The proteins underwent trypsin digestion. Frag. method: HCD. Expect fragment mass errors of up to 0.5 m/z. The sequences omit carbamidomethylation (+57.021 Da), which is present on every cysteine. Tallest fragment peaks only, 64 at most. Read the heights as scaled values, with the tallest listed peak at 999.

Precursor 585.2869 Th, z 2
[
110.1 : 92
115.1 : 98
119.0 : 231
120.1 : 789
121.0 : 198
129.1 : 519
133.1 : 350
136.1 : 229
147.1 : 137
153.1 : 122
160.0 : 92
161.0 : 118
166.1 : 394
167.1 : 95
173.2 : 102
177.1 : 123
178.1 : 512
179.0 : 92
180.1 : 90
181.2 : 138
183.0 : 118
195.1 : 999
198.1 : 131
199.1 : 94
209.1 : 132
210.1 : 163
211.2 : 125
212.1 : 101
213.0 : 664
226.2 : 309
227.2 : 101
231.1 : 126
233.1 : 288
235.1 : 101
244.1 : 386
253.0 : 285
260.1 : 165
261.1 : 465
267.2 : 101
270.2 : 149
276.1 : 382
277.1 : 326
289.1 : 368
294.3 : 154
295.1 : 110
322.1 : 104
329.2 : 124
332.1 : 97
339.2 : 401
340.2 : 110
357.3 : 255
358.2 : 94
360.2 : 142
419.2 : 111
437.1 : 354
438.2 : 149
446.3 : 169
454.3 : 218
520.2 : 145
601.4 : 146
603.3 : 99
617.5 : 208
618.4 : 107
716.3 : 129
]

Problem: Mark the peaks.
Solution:
166.1  y1
294.3  y2
454.3  y3
716.3  y5
244.1  b2
357.3  b3
617.5  b5
276.1  y2-H2O
226.2  b2-H2O
339.2  b3-H2O
329.2  a3
120.1  imm. F
136.1  imm. Y
618.4  b5 13C

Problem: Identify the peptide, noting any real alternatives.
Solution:
1. DKLPYVCQF (firm)